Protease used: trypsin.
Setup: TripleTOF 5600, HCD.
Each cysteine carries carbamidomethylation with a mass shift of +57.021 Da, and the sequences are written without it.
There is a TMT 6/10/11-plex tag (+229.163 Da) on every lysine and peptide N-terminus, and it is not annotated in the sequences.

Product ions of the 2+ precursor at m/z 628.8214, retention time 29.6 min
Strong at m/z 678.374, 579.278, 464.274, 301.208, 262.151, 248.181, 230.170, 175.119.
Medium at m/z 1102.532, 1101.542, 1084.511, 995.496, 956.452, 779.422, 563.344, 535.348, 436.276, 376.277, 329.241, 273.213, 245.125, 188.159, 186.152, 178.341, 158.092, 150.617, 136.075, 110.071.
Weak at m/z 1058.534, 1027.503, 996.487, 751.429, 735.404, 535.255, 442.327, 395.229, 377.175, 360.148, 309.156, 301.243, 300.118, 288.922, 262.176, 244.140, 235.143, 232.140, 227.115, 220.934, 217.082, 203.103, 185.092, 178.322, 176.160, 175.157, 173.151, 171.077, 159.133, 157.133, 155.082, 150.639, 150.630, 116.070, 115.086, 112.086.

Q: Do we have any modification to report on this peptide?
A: Negative.

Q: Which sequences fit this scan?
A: AYVDTTDSR
How sure: 99%

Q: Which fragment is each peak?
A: 262.15 y2, 230.17 tag ion, 175.12 y1, 678.37 b4, 301.21 b1, 579.28 y5, 464.27 b2, 273.21 a1, 563.34 b3, 158.09 y1-NH3, 245.13 y2-NH3, 995.50 b7, 136.08 Y immonium, 535.35 a3, 779.42 b5, 436.28 a2, 956.45 y8, 217.08 int. DT, 244.14 y2-H2O, 112.09 R-NH3 immonium, 751.43 a5, 203.10 int. TT, 360.15 y3-NH3, 185.09 int. TT-H2O, 377.18 y3

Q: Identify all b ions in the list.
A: b1, b2, b3, b4, b5 and b7.

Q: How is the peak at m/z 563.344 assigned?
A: mz=563.344; ion=b3; description=the first 3 residues (AYV), charge 1+